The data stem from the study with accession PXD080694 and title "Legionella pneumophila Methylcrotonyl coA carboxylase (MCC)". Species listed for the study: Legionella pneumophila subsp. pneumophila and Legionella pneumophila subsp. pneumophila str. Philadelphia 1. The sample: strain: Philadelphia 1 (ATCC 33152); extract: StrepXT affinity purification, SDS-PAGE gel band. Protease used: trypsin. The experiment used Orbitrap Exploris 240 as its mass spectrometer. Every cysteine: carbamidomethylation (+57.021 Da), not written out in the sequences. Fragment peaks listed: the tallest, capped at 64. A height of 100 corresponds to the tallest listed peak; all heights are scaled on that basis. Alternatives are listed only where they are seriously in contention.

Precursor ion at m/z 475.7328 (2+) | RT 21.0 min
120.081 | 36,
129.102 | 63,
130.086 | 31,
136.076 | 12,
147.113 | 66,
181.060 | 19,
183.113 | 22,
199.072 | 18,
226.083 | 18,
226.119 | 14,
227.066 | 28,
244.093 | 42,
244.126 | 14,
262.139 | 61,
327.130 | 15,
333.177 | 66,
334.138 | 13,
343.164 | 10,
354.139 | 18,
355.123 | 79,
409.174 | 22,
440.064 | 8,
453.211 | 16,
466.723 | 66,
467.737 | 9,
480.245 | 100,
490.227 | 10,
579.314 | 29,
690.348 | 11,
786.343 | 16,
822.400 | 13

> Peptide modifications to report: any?
No, none.

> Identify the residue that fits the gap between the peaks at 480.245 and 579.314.
A difference of 99.069 is observed; it matches valine (V), residue mass 99.068.

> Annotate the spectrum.
- 120.081: immonium F
- 129.102: y1-H2O
- 130.086: y1-NH3
- 147.113: y1
- 226.083: b2-H2O
- 227.066: b2-NH3
- 244.093: b2
- 262.139: y2
- 333.177: y3
- 334.138: FAD internal
- 343.164: DQV internal
- 354.139: b3-H2O
- 355.123: b3-NH3
- 453.211: b4-H2O
- 466.723: precursor-H2O 2+
- 480.245: y4
- 490.227: DQVF internal
- 579.314: y5
- 690.348: y6-NH3
- 786.343: b7-H2O
- 822.400: y7

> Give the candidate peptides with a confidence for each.
QDQVFADK
Confidence: confident